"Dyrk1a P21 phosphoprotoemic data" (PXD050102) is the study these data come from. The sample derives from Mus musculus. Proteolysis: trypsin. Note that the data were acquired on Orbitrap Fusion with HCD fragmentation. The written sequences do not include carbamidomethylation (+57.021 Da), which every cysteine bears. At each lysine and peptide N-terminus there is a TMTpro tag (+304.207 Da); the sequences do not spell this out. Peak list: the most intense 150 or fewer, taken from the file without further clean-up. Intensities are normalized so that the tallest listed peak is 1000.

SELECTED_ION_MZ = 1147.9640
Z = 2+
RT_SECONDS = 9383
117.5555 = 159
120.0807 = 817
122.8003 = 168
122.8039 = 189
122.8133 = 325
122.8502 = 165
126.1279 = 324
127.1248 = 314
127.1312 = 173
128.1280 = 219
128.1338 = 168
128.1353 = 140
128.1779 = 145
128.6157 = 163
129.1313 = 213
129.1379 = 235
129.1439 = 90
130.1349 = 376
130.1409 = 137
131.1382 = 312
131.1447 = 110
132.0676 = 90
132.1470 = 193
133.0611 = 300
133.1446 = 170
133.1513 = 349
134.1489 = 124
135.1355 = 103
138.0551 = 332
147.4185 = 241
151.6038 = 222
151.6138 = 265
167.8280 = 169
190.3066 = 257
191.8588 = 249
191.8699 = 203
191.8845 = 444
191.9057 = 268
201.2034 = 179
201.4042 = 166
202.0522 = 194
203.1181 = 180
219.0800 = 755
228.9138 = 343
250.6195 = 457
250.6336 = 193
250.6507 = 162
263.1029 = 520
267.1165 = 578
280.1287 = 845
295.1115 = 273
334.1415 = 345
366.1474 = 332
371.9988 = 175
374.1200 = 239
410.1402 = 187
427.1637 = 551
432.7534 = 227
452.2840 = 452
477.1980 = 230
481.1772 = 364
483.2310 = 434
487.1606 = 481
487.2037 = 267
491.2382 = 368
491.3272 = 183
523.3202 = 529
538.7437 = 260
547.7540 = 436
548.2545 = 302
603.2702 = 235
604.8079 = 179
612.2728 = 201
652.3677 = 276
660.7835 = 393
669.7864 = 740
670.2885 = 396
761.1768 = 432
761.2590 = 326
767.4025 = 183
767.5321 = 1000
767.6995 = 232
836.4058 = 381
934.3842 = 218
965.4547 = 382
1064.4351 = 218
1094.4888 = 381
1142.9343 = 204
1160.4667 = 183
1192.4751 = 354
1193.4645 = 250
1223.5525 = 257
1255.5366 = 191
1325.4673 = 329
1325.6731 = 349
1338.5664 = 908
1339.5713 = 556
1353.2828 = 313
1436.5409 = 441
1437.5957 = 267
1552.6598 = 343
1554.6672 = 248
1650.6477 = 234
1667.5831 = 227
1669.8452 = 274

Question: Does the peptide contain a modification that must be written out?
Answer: Yes, namely phosphorylation on S4 and oxidation on M14.

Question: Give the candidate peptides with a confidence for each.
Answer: FAES[Phospho]DEEEDVDFAM[Oxidation]FN [99%]

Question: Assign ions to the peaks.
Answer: imm F 120.0807, reporter ion 126.1279, reporter ion 127.1248, reporter ion 127.1312, reporter ion 128.1280, reporter ion 128.1338, reporter ion 128.1353, reporter ion 129.1313, reporter ion 129.1379, reporter ion 129.1439, reporter ion 130.1349, reporter ion 130.1409, reporter ion 131.1382, reporter ion 131.1447, reporter ion 132.1470, reporter ion 133.1446, reporter ion 133.1513, reporter ion 134.1489, y2-NH3 263.1029, y2 280.1287, internal DFA 334.1415, internal FAM[Oxidation] 366.1474, internal DEE 374.1200, y3-NH3 410.1402, y3 427.1637, b1 452.2840, internal DVDF 477.1980, y4-NH3 481.1772, b2 523.3202, b3 652.3677, b5-H3PO4 836.4058, b5 934.3842, b6-H3PO4 965.4547, b7-H3PO4 1094.4888, b7 1192.4751, b8-H3PO4 1223.5525, b9-H3PO4 1338.5664, b9-H3PO4+i 1339.5713, b9 1436.5409, b11-H3PO4 1552.6598, b11 1650.6477

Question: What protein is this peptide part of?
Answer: DNA topoisomerase 2-beta (Top2b, Q64511), residues 1597 to 1612.

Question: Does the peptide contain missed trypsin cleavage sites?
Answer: None.